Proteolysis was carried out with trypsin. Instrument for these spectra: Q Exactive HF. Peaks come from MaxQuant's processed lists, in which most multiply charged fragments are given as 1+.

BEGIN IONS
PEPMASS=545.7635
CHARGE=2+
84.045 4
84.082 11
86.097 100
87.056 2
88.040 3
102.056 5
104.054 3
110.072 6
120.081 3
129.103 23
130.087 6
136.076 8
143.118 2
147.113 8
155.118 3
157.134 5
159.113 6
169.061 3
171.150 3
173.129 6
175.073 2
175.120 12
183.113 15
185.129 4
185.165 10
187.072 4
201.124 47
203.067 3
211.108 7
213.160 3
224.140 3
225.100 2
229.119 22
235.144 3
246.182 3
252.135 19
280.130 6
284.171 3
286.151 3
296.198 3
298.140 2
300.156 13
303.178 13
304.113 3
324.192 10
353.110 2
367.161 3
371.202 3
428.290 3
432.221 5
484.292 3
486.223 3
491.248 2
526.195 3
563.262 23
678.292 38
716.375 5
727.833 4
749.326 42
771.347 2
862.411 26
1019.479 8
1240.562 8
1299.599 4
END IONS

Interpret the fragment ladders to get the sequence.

The precursor ion (m/z 545.7635, charge 2+) has a neutral mass of 1089.512 Da.

y ions in order from the C-terminus, measured from water plus a proton (19.018):
y1 175.120: +156.102 = R
y2 303.178: +128.058 = Q
y3 432.221: +129.043 = E
y4 563.262: +131.041 = M
y5 678.292: +115.030 = D
y6 749.326: +71.034 = A
y7 862.411: +113.085 = L/I
Between the last y ion and the whole peptide (MH+): 228.11 = possibly D + L/I, or E + V, or M + P

Reading, N- to C-terminus: (228.11 Da)LADMEQR (unresolved stretches are given as masses). L is written for L/I.

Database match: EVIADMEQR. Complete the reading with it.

EV weighs 228.111, for the gap of 228.11.
The peptide's calculated mass is 1089.512 Da.

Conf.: confident, 99%
Peak annotations: Imm-E-H2O 84.045, Imm-L/I 86.097, Imm-D 88.040, a1 102.056, Imm-M 104.054, internal IA-CO 157.134, y1 175.120, internal IA 185.129, internal VI-CO 185.165, internal AD 187.072, a2 201.124, b2-H2O 211.108, internal VI 213.160, b2 229.119, y2-NH3 286.151, internal IAD 300.156, y2 303.178, b3-H2O 324.192, y3 432.221, y4 563.262, y5 678.292, y6 749.326, y7 862.411